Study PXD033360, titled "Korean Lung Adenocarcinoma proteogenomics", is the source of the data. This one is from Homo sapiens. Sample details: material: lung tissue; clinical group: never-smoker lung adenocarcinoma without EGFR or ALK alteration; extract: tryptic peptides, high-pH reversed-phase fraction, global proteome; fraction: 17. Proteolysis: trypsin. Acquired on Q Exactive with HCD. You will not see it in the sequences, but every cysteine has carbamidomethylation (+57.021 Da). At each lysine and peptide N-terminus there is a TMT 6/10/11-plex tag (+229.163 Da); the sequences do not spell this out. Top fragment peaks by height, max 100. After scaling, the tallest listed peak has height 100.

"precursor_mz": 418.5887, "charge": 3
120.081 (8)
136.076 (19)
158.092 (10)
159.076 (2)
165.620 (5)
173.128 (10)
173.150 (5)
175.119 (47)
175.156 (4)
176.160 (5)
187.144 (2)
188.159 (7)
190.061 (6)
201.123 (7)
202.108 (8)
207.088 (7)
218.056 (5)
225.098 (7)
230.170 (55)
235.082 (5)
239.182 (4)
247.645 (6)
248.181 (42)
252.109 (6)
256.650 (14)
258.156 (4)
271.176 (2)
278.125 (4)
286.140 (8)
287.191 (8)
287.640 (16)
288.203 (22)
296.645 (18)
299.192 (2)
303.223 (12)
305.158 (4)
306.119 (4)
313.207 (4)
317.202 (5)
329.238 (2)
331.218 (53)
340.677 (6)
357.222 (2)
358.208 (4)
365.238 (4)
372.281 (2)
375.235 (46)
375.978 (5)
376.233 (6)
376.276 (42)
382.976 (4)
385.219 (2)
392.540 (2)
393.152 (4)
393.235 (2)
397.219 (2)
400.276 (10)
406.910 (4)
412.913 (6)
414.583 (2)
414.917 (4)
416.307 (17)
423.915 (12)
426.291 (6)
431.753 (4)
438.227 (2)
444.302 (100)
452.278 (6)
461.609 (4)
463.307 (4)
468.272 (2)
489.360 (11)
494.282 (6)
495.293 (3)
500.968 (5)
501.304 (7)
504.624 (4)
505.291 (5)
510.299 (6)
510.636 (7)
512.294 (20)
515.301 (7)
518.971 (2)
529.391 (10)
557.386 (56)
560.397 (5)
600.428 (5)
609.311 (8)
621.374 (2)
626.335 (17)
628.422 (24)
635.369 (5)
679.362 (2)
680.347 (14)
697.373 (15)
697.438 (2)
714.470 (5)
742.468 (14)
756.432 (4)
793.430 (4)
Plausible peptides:
#1 TLLANHSLR (prob. 99%)
Calculated mass: 1252.7455 Da | Precursor error: -0.9 ppm | Intensity explained: 62% | Bond coverage: 8 of 8 | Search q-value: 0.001 | Source protein: Ribonuclease inhibitor (RNH1, P13489) | Species: Homo sapiens | Precursor neutral mass: 1252.744 Da | Cleavage: one end was not made by the enzyme | Order not fixed by the main ion series: none
Labelled peaks:
y1-NH3	158.09
int(SL-CO)	173.13
y1	175.12
int(SL)	201.12
int(HS-H2O)	207.09
int(HS)	225.10
intact tag	230.17
y4-H2O(2+)	247.65
int(NH)	252.11
y4(2+)	256.65
y2-NH3	271.18
y2	288.20
a1	303.22
y5-NH3(2+)	305.16
b1	331.22
y6-NH3(2+)	340.68
y3-H2O	357.22
y3-NH3	358.21
y3	375.24
y7-NH3(2+)	397.22
p-NH3(3+)	412.91
a2	416.31
b2-H2O	426.29
b6-NH3(2+)	431.75
b2	444.30
y4-H2O	494.28
y4	512.29
a3	529.39
b3	557.39
a4	600.43
y5-NH3	609.31
y5	626.34
b4	628.42
y6-H2O	679.36
y6-NH3	680.35
y6	697.37
a5	714.47
b5	742.47
y7-NH3	793.43